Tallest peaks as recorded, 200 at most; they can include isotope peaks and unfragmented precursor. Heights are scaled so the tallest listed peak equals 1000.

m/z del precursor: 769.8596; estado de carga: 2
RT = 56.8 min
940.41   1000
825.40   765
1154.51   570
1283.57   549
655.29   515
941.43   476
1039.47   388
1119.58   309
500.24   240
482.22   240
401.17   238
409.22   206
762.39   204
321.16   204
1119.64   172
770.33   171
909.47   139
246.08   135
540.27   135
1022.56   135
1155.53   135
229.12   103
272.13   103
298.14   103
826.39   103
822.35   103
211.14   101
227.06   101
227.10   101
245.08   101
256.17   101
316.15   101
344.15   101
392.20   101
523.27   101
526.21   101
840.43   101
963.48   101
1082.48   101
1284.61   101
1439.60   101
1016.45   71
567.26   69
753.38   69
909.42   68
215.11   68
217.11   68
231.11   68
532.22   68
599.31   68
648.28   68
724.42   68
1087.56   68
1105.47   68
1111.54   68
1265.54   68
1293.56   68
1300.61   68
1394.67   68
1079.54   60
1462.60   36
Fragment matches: b3 256.17; y2-NH3 321.16; int VED 344.15; y3-NH3 392.20; int GVED 401.17; y3 409.22; b5-H2O 482.22; b5 500.24; b6 599.31; y5 655.29; y7 825.40; y8 940.41; y9 1039.47; y10 1154.51; y11-H2O 1265.54; y11 1283.57
Plausible peptides: {"VGVEDVDGIDMAYR": "99%"}
Mods: none
Elemental formula: C65H103N17O24S
Theoretical neutral mass: 1537.7083 Da
Intensity explained: 52%
Bonds covered: 7 of 13
From protein: Alanine--tRNA ligase (AARS, A0A8C7QUX9)
Position in protein: 307-320
Species: Oncorhynchus mykiss
Measured neutral mass: 1537.705 Da
Residues whose order the peaks leave open: V1-V3, G8-I9, D10-M11, A12-R14

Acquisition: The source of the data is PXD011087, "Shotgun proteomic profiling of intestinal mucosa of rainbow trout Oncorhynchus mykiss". Origin (species): Oncorhynchus mykiss. Conditions of this sample: material: posterior intestinal mucosa; treatment: Yersinia ruckeri biotype 1 (CSF007-82) bath exposure; time: 3 days post exposure; extract: FASP tryptic digest. Proteolysis: trypsin. Data were collected on TripleTOF 5600.